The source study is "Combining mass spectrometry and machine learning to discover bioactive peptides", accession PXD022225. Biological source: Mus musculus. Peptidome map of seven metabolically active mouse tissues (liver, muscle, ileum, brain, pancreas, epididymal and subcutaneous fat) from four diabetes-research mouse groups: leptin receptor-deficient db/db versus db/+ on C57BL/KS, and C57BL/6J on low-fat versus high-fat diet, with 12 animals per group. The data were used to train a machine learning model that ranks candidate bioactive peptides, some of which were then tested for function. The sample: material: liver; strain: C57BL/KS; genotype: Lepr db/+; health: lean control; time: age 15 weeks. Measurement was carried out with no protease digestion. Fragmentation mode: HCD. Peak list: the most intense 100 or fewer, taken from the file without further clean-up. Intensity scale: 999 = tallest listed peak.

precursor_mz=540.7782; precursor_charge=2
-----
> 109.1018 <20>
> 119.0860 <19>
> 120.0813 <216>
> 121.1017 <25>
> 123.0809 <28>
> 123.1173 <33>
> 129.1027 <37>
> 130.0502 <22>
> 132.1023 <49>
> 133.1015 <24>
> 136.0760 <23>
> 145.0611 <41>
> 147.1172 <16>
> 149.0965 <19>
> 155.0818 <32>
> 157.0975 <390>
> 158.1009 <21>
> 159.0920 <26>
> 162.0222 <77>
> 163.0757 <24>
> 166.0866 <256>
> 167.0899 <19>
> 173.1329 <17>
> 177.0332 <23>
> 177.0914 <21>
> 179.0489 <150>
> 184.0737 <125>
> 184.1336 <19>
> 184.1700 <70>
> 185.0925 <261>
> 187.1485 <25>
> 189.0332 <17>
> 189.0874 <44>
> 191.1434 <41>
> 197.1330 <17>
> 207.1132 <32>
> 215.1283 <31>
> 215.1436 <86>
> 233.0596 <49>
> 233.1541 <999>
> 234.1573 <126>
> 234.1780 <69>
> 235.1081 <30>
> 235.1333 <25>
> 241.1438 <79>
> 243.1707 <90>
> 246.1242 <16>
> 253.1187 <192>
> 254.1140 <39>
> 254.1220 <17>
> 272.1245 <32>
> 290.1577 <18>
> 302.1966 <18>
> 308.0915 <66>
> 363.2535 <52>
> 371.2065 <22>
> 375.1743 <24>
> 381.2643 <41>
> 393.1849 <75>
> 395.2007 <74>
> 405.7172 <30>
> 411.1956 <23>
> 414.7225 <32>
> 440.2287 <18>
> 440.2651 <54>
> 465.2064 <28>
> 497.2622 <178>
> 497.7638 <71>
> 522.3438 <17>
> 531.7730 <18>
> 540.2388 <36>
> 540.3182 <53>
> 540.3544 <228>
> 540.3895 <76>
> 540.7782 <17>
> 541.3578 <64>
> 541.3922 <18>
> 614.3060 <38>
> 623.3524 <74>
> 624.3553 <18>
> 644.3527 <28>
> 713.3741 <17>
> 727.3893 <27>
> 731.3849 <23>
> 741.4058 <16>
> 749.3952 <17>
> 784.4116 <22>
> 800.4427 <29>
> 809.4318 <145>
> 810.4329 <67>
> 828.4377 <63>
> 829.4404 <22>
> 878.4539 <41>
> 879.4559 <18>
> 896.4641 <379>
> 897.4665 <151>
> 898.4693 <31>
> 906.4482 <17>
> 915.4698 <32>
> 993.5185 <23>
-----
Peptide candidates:
#1 SPSWRLTSF, 0.99
Calculated monoisotopic mass: 1079.5400 Da
Mass error: +1.7 ppm
Matched intensity: 45%
Backbone bonds with an ion: 8 of 8
Organism: Mus musculus
Precursor neutral mass: 1079.542 Da
Order taken from the database: none
Fragment matches: 166.0866 = y1 +F, 253.1187 = y2 +S, 623.3524 = y5 +RLT, 809.4318 = y6 +W, 896.4641 = y7 +S, 993.5185 = y8 +P, 497.2622 = y8++, 185.0925 = b2 +SP, 272.1245 = b3 +S, 614.3060 = b5 +WR, 727.3893 = b6 +L, 828.4377 = b7 +T, 414.7225 = b7++, 915.4698 = b8 +S, 235.1081 = y2-H2O, 878.4539 = y7-H2O, 254.1140 = b3-H2O, 405.7172 = b7-H2O++, 157.0975 = a2, 800.4427 = a7, 531.7730 = precursor-H2O++, 540.7782 = precursor++, 189.0874 = internal-TS, 741.4058 = internal-PSWRLT, 120.0813 = F immonium, 159.0920 = W immonium, 158.1009 = a2 isotope, 167.0899 = y1 isotope, 254.1220 = y2 isotope, 497.7638 = y8++ isotope, 624.3553 = y5 isotope, 810.4329 = y6 isotope, 829.4404 = b7 isotope, 879.4559 = y7-H2O isotope, 897.4665 = y7 isotope, 898.4693 = y7 2nd isotope